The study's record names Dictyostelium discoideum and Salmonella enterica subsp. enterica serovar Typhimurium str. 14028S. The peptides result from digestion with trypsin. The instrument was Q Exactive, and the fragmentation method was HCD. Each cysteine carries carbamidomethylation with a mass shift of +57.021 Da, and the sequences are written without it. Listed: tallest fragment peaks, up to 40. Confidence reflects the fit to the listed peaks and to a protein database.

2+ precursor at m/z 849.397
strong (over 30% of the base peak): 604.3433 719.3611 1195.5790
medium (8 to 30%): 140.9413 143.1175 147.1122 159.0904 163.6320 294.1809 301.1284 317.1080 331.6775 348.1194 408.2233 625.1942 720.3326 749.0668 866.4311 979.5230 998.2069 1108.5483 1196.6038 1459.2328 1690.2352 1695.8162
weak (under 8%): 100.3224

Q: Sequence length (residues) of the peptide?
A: Peptide length = 14 residues.

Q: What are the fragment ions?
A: y1 +K = 147.1122 | y2 +F = 294.1809 | y3 +N = 408.2233 | y5 +PV = 604.3433 | y6 +D = 719.3611 | y7 +F = 866.4311 | y8 +L = 979.5230 | y9 +E = 1108.5483 | y10 +S = 1195.5790 | b3 +DSN = 317.1080 | int(NW) = 301.1284 | imm. W = 159.0904

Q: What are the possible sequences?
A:
* DSNWSELFDPVNFK	secure

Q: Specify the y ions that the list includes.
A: y1, y2, y3, y5, y6, y7, y8, y9 and y10.

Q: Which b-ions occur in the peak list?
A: b3.

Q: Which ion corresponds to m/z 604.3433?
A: The peak at m/z 604.3433 is the ion y5, which here means the last 5 residues (PVNFK), charge 1+.

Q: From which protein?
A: Putative fatty acid elongase DDB_G0272012 (DDB_G0272012, Q86JM5, Dictyostelium discoideum), residues 27 to 40.